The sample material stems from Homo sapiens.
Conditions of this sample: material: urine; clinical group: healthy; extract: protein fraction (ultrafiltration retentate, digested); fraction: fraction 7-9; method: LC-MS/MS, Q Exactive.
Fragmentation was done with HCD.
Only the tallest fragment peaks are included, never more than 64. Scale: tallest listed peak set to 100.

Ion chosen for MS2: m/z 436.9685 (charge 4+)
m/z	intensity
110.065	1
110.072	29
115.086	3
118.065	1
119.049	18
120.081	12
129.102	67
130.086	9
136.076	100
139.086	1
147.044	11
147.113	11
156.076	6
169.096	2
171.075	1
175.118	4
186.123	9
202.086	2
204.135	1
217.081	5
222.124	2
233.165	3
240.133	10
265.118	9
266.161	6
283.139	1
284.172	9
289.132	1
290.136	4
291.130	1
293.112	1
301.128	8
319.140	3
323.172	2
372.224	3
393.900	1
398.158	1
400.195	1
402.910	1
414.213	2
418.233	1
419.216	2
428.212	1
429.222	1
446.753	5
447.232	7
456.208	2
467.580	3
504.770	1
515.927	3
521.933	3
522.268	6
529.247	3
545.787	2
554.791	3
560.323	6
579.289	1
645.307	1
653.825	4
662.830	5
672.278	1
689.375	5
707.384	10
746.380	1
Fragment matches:
| m/z | ion |
|---|---|
| 147.113 | y1+ |
| 284.172 | y2+ |
| 447.232 | y3+ |
| 560.323 | y4+ |
| 707.384 | y5+ |
| 446.753 | y7++ |
| 554.791 | y9++ |
| 662.830 | y11++ |
| 293.112 | b2+ |
| 319.140 | b5++ |
| 129.102 | y1-H2O+ |
| 130.086 | y1-NH3+ |
| 266.161 | y2-H2O+ |
| 429.222 | y3-H2O+ |
| 545.787 | y9-H2O++ |
| 653.825 | y11-H2O++ |
| 265.118 | a2+ |
| 186.123 | GK internal |
| 217.081 | TD internal |
| 301.128 | YH internal |
| 414.213 | LYH internal |
| 110.072 | immonium H |
| 120.081 | immonium F |
| 136.076 | immonium Y |
Proposed peptide: YEKTDTDGKFLYHK (confidence 99%)
Modified residues: none
Calculated mass: 1743.8468 Da
Intensity explained: 73%
Backbone bonds with an ion: 9 of 13
Protein: Protein AMBP (AMBP, P02760)
Organism: Homo sapiens
Measured neutral mass: 1743.845 Da